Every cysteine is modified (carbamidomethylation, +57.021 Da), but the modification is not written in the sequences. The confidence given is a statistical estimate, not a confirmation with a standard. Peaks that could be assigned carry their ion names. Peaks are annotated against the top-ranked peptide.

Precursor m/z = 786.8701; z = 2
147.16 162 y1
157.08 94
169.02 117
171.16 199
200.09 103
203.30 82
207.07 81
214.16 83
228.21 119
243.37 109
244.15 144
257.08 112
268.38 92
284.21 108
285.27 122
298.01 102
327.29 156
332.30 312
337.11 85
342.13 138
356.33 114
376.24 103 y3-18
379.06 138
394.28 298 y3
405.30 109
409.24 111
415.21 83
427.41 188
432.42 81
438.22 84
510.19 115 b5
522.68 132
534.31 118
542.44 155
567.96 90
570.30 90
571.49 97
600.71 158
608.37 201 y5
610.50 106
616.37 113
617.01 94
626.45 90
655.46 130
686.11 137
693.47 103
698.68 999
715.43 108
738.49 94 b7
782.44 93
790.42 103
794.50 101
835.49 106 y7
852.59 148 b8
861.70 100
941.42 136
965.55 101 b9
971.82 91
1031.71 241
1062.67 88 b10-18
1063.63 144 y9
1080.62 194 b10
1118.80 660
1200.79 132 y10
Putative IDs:
1. (fo)-STVGHDLNLDVCSK (0.80)

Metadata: Proteolytic enzyme: trypsin. Fragmented by HCD. Fragment tolerance: 0.5 m/z.